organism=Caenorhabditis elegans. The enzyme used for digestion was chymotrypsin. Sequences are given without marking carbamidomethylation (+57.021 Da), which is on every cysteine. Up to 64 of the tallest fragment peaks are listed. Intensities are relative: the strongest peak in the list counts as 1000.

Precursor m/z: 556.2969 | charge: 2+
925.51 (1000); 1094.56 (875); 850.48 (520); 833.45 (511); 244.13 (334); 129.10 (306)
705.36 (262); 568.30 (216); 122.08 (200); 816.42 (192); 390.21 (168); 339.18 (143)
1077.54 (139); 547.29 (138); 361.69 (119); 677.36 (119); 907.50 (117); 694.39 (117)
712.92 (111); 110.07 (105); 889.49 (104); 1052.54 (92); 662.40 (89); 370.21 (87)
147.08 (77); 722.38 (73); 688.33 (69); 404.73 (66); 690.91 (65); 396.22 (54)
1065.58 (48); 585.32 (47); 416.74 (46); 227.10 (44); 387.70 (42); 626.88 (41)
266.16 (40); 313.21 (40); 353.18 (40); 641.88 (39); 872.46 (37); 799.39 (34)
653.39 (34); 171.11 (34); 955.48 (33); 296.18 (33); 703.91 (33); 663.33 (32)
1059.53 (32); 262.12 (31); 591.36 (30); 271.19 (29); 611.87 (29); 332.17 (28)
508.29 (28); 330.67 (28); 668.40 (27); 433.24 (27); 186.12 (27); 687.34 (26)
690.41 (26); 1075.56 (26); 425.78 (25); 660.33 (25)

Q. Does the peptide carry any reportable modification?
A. No.

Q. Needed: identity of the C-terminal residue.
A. Tryptophan, written W.

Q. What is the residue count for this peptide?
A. 9 residues long.

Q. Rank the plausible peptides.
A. RRTGNHKGW 0.99

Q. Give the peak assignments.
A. 110.07 = imm H; 262.12 = y2; 296.18 = b2-NH3; 313.21 = b2; 353.18 = b6-NH3++; 361.69 = b6++; 390.21 = y3; 416.74 = b7-H2O++; 547.29 = parent-H2O++; 568.30 = b5-NH3; 585.32 = b5; 694.39 = a6; 705.36 = b6-NH3; 722.38 = b6; 799.39 = y7; 833.45 = b7-NH3; 850.48 = b7; 889.49 = b8-H2O; 907.50 = b8; 955.48 = y8